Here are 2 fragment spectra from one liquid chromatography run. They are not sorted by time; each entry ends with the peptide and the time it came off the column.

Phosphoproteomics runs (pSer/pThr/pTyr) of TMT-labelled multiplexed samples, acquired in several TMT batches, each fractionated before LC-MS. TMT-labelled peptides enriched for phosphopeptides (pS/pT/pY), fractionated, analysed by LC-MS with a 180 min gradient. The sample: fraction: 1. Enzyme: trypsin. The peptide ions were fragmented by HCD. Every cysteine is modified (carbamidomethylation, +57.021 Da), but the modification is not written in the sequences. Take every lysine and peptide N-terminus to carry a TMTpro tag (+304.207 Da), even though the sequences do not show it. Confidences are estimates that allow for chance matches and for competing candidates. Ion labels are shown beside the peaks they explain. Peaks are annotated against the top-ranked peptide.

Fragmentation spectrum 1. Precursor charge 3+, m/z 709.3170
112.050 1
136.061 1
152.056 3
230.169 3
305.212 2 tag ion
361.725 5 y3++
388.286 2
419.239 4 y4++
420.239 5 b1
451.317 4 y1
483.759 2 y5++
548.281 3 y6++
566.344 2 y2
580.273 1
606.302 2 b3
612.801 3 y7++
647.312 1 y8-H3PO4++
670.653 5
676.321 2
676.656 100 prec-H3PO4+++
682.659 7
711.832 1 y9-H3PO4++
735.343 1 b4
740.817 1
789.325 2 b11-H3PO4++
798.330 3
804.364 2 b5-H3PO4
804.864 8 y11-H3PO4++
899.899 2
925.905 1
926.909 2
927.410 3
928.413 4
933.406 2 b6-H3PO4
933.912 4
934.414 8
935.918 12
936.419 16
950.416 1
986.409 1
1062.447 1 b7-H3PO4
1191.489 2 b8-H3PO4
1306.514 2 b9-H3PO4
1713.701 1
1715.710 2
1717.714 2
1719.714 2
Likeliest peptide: DGEES(ph)EEEDRDK, probability 0.99
RT: 36.4 min

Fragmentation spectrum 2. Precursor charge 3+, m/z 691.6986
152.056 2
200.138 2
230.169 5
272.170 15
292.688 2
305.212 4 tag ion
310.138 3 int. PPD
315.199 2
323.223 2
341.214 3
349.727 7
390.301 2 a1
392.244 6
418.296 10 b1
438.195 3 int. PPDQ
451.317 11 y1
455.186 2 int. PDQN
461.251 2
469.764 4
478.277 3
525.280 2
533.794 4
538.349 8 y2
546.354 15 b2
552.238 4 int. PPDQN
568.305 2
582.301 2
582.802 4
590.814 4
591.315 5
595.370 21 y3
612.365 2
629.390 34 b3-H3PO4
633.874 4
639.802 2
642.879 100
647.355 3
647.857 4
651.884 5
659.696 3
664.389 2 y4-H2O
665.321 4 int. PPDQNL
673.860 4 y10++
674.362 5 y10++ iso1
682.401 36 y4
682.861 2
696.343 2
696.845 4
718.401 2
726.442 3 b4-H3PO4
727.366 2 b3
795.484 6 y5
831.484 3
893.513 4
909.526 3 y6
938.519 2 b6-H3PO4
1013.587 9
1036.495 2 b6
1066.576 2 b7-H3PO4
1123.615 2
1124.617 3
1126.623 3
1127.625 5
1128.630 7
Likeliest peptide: LQT(ph)PPDQNLSGSK, probability 0.99
RT: 83.3 min